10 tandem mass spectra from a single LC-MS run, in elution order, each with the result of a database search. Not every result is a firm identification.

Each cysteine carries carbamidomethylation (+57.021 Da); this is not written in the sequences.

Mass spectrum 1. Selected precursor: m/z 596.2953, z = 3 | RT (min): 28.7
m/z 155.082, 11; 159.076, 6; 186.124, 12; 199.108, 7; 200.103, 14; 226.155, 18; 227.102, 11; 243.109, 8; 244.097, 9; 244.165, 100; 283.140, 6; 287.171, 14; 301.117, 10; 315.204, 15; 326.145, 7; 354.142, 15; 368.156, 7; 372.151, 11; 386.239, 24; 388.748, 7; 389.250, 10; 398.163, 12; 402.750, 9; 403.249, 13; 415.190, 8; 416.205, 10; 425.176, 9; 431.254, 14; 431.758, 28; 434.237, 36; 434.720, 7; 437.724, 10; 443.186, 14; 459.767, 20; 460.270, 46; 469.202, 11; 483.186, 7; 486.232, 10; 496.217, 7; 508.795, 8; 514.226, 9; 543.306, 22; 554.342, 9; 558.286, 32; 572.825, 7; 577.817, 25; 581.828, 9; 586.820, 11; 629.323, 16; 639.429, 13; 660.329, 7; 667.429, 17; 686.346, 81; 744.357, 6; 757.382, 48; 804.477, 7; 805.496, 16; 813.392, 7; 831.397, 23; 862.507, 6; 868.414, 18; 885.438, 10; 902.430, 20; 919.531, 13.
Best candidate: TGKFPEGGGAQAGAGDAAPK - confident, 99%
Identified fragments: 159.076 b2 | 186.124 internal GK | 199.108 internal PE-CO | 200.103 internal AQ | 226.155 y2-H2O | 227.102 internal PE | 243.109 internal GGGA | 244.165 y2 | 287.171 b3 | 315.204 y3 | 386.239 y4 | 398.163 internal PEGGG | 416.205 b9 2+ | 434.237 b4 | 469.202 internal PEGGGA | 558.286 y6 | 629.323 y7 | 660.329 b6 | 686.346 y8 | 757.382 y9 | 813.392 b9-H2O | 831.397 b9 | 868.414 y10-NH3 | 885.438 y10 | 902.430 b10

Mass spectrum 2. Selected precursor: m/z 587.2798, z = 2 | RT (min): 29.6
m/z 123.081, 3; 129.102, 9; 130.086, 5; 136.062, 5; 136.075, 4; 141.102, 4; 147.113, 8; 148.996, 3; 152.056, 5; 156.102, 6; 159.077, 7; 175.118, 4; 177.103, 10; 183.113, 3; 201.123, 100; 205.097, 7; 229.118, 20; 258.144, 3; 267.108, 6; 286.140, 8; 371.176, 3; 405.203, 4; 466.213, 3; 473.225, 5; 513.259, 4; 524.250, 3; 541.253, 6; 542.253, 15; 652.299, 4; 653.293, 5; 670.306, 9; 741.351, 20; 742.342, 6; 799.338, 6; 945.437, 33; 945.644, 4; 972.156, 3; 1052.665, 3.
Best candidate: DIGFAQHEEK - confident, 99%
Identified fragments: 129.102 y1-H2O | 130.086 y1-NH3 | 147.113 y1 | 177.103 internal GF-CO | 201.123 a2 | 205.097 internal GF | 229.118 b2 | 258.144 a3 | 267.108 internal HE | 286.140 b3 | 371.176 y6 2+ | 405.203 y3 | 473.225 y8 2+ | 524.250 y4-H2O | 542.253 y4 | 652.299 y5-H2O | 653.293 y5-NH3 | 670.306 y5 | 741.351 y6 | 945.437 y8

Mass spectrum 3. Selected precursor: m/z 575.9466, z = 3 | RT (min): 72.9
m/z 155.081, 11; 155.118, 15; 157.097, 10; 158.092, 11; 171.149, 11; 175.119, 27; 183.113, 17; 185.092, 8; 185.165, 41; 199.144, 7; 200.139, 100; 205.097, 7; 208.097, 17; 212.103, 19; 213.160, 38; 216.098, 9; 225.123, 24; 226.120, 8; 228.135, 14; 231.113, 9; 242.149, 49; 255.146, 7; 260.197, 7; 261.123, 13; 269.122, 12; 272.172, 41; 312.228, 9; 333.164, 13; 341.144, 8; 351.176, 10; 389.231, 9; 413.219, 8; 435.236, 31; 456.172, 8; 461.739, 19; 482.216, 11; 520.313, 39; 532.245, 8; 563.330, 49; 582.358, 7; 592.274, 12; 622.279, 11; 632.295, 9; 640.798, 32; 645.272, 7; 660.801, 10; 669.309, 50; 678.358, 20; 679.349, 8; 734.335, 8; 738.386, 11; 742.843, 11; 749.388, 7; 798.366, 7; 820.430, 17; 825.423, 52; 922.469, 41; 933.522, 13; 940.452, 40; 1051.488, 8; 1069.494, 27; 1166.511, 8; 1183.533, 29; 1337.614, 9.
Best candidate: LQFGPNEDFDKYPR - confident, 99%
Identified fragments: 155.081 internal GP | 158.092 y1-NH3 | 175.119 y1 | 205.097 internal FG | 212.103 internal PN | 225.123 b2-NH3 | 242.149 b2 | 255.146 y2-NH3 | 261.123 internal YP | 269.122 internal GPN | 272.172 y2 | 341.144 internal PNE | 413.219 y6 2+ | 435.236 y3 | 456.172 internal PNED | 563.330 y4 | 592.274 y9 2+ | 640.798 y10 2+ | 660.801 y11-NH3 2+ | 669.309 y11 2+ | 678.358 y5 | 734.335 y12-NH3 2+ | 742.843 y12 2+ | 798.366 y13-NH3 2+ | 825.423 y6 | 940.452 y7 | 1051.488 y8-H2O | 1069.494 y8 | 1166.511 y9-NH3 | 1183.533 y9 | 1337.614 y11

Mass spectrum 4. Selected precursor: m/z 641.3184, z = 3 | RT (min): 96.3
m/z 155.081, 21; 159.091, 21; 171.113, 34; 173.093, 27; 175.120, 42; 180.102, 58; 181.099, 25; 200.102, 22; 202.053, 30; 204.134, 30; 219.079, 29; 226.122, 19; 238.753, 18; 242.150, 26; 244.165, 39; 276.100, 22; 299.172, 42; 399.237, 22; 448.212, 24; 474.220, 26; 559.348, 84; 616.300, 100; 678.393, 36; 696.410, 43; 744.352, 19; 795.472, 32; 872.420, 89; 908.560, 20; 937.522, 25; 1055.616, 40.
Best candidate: AM(ox)GEDSLM(ox)FLVHPTLTK - probable, 90%
Identified fragments: 155.081 b2-CH4SO | 219.079 b2 | 276.100 b3 | 559.348 y5 | 678.393 y6-H2O | 696.410 y6 | 795.472 y7 | 908.560 y8 | 1055.616 y9

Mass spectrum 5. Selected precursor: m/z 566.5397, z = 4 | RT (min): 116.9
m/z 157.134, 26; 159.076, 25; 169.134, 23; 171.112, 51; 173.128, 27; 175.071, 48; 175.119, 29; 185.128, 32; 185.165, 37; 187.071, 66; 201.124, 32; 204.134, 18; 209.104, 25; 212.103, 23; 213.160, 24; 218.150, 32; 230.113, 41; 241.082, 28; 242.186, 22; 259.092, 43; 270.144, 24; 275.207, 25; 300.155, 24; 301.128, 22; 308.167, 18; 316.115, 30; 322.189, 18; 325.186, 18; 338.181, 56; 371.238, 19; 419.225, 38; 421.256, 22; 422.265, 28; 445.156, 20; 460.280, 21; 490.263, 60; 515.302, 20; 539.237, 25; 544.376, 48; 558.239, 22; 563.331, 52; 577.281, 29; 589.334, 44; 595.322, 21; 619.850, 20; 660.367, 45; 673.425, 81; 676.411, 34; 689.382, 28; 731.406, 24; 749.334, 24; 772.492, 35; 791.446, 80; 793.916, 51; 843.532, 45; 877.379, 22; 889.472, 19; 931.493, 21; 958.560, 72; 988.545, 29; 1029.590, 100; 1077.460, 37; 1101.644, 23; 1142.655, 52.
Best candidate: HYYLGDQEAIAASLAAVASQGK - confident, 99%
Identified fragments: 204.134 y2 | 301.128 b2 | 419.225 y4 | 490.263 y5 | 539.237 b9 2+ | 577.281 b4 | 589.334 y6 | 660.367 y7 | 731.406 y8 | 749.334 b6 | 877.379 b7 | 1077.460 b9
Likely interfering peptide: IGEEELADAVEGVLKK, 3+, precursor 567.31. Ions: 171.112 b2 | 275.207 y2 | 300.155 b3 | 558.239 b5 | 673.425 y6 | 772.492 y7 | 843.532 y8 | 958.560 y9 | 1029.590 y10

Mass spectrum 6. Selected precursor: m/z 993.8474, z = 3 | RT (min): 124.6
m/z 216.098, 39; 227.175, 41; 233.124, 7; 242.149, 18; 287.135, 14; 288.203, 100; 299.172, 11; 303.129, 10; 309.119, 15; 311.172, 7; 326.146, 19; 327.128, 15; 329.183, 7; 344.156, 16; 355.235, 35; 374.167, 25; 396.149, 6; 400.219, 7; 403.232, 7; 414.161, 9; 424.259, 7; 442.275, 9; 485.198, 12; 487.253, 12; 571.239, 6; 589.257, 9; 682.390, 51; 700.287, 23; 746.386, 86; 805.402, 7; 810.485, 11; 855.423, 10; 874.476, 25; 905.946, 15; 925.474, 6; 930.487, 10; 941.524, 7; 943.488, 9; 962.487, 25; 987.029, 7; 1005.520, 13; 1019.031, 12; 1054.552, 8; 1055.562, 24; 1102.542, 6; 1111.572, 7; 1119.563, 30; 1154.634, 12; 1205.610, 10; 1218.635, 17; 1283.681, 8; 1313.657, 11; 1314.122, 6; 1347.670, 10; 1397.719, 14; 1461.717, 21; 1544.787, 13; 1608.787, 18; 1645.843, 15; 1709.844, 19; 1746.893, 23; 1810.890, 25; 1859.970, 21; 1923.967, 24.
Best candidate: LIQSQSTNAILTTFNEVNMKPVM(ox)DLR - confident, 99%
Identified fragments: 216.098 internal QS | 227.175 b2 | 242.149 internal IQ | 287.135 internal TNA | 288.203 y2 | 299.172 internal NAI | 303.129 internal SQS | 311.172 internal IQS-H2O | 326.146 internal QSQ-H2O | 329.183 internal IQS | 344.156 internal QSQ | 355.235 b3 | 374.167 internal STNA | 400.219 internal TNAI | 403.232 y3 | 424.259 b4-H2O | 682.390 y6-CH4SO | 746.386 y6 | 810.485 y7-CH4SO | 855.423 y14 2+ | 874.476 y7 | 905.946 y15 2+ | 925.474 b9-H2O | 930.487 y16-CH4SO 2+ | 941.524 y8-CH4SO | 943.488 b9 | 962.487 y16 2+ | 987.029 y17-CH4SO 2+ | 1005.520 y8 | 1019.031 y17 2+ | 1054.552 y18 2+ | 1055.562 y9-CH4SO | 1102.542 y9-NH3 | 1111.572 y19 2+ | 1119.563 y9 | 1154.634 y10-CH4SO | 1205.610 y21 2+ | 1218.635 y10 | 1283.681 y11-CH4SO | 1347.670 y11 | 1397.719 y12-CH4SO | 1461.717 y12 | 1544.787 y13-CH4SO | 1608.787 y13 | 1645.843 y14-CH4SO | 1709.844 y14 | 1746.893 y15-CH4SO | 1810.890 y15 | 1859.970 y16-CH4SO | 1923.967 y16

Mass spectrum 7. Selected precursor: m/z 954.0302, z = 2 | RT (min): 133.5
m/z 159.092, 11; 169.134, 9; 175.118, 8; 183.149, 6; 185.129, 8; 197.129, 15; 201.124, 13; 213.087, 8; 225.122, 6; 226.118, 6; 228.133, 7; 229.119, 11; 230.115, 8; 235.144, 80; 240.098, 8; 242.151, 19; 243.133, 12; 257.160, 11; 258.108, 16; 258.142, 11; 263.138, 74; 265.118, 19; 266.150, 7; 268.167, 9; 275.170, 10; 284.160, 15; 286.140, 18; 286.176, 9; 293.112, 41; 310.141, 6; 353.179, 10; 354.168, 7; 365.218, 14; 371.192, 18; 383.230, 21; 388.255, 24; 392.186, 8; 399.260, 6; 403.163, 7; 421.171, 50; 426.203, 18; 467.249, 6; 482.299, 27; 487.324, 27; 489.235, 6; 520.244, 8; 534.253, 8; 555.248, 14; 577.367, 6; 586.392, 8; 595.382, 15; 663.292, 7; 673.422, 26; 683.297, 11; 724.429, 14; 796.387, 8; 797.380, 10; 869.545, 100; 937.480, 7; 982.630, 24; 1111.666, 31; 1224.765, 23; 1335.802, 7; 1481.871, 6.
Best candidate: YVYEQIEIPVSVVLQK - confident, 99%
Identified fragments: 169.134 internal PV-CO | 197.129 internal PV | 225.122 internal IE-H2O | 230.115 internal EQ-CO | 235.144 a2 | 240.098 internal EQ-H2O | 242.151 internal QI | 243.133 internal IE | 257.160 y2-H2O | 258.108 internal EQ | 258.142 y2-NH3 | 263.138 b2 | 265.118 internal YE-CO | 266.150 internal PVS-H2O | 268.167 internal VSV-H2O | 275.170 y2 | 284.160 internal PVS | 286.176 internal VSV | 293.112 internal YE | 353.179 internal EQI-H2O | 371.192 internal EQI | 383.230 internal PVSV | 388.255 y3 | 399.260 internal SVVL | 403.163 internal YEQ-H2O | 421.171 internal YEQ | 426.203 b3 | 482.299 internal PVSVV | 487.324 y4 | 520.244 internal VYEQ | 534.253 internal YEQI | 555.248 b4 | 586.392 y5 | 595.382 internal PVSVVL | 673.422 y6 | 683.297 b5 | 796.387 b6 | 869.545 y8 | 982.630 y9 | 1111.666 y10 | 1224.765 y11 | 1335.802 y12-NH3 | 1481.871 y13

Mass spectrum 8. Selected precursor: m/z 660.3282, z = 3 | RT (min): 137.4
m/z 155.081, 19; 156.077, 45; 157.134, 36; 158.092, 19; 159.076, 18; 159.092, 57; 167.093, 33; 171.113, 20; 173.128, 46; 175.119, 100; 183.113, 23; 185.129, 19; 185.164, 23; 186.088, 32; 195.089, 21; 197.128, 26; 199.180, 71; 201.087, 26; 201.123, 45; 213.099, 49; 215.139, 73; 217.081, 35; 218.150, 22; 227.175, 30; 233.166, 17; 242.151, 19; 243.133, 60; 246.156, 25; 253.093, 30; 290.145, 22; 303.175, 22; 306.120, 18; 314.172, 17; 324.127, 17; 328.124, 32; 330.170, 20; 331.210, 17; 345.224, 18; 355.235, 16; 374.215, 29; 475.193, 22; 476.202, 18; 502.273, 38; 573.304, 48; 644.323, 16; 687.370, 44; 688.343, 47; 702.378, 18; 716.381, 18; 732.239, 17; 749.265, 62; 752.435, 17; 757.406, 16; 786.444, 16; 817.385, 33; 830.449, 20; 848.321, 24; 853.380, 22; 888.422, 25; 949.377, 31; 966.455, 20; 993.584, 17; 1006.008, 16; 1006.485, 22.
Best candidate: LLQASGLSLFTVCNFDGH - confident, 99%
Identified fragments: 156.077 y1 | 195.089 y2-H2O | 199.180 a2 | 213.099 y2 | 227.175 b2 | 328.124 y3 | 355.235 b3 | 475.193 y4 | 732.239 y6-NH3 | 749.265 y6 | 752.435 b8-H2O | 949.377 y8

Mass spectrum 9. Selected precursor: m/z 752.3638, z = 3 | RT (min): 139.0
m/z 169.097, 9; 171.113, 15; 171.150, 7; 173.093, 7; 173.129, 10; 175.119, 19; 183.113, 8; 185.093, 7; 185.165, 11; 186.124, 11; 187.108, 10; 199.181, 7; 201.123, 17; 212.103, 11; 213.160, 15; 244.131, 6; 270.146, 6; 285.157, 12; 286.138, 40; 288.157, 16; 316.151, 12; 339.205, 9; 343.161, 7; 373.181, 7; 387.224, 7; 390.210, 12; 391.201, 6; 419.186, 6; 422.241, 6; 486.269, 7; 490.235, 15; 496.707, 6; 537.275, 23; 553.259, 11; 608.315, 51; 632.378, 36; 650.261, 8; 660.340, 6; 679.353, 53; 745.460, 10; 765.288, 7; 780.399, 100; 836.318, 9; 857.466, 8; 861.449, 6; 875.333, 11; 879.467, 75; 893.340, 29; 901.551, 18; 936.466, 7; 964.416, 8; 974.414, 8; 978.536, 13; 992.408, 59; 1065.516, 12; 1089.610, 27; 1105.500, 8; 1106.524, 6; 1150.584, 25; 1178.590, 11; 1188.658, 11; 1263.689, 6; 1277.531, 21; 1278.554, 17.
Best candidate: SPYAACDAGVLGDVVTAAFSQR - confident, 99%
Identified fragments: 171.113 internal LG | 173.093 internal TA | 173.129 internal VT-CO | 175.119 y1 | 183.113 internal VT-H2O | 185.093 b2 | 185.165 internal VL-CO | 201.123 internal VT | 213.160 internal VL | 244.131 internal TAA | 286.138 internal LGD | 343.161 internal DAGV | 373.181 y3-NH3 | 390.210 y3 | 490.235 b5 | 537.275 y4 | 608.315 y5 | 650.261 b6 | 679.353 y6 | 765.288 b7 | 780.399 y7 | 836.318 b8 | 861.449 y8-H2O | 875.333 b9-H2O | 879.467 y8 | 893.340 b9 | 964.416 a10 | 974.414 b10-H2O | 978.536 y9 | 992.408 b10 | 1105.500 b11 | 1150.584 y11

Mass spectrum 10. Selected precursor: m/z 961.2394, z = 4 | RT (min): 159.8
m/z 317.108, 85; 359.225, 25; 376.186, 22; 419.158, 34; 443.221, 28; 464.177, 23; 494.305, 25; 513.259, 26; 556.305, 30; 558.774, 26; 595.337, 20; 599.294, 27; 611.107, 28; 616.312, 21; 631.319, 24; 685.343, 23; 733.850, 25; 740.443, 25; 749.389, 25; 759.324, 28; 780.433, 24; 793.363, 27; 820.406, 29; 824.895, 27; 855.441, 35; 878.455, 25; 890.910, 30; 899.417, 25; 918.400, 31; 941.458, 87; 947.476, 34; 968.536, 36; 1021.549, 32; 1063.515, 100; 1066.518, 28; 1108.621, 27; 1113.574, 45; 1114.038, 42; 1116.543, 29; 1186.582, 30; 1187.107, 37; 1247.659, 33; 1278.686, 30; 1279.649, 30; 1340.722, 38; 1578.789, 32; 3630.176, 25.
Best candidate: AGAMTVSEVAAAGVAALFVPFPHAVDDHQTTNATFLSK - possible, 60%; another sequence or form - possible, 40%
Identified fragments: 494.305 y4 | 513.259 b6-H2O | 595.337 y5 | 780.433 y7 | 899.417 b10-H2O | 941.458 y17 2+ | 1063.515 y19 2+ | 1116.543 b13 | 1186.582 y21 2+ | 1247.659 y11

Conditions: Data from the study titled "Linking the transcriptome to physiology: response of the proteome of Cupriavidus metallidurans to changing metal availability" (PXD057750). Sample from Cupriavidus metallidurans CH34. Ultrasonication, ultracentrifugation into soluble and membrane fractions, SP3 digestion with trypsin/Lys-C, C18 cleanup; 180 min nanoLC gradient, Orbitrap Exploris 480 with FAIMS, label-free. Sample details: medium: Tris-buffered mineral salt medium with sodium gluconate. The protease here was trypsin. Which instrument and fragmentation? Orbitrap Exploris 480 and HCD.